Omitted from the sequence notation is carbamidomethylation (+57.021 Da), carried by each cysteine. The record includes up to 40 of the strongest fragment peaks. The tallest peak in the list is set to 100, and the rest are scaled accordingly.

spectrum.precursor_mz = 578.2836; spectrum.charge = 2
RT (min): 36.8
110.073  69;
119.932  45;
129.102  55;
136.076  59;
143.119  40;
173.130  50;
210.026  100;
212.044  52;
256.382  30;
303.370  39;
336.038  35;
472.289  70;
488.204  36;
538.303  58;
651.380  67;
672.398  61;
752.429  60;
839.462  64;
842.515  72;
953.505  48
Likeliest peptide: SDNSTLYLSR [99%]
Modified residues: none
Share of listed intensity explained: 32%
Bond coverage: 5 of 9
Observed mass: 1154.553 Da
Order not shown by the fragments: S1-D2, Y7-R10
Ions assigned:
136.076 → immonium Y
538.303 → y_4
651.380 → y_5
752.429 → y_6
839.462 → y_7
953.505 → y_8

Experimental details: Digestion enzyme: trypsin. Mass spectrometer: Q Exactive. Fragmentation method: HCD.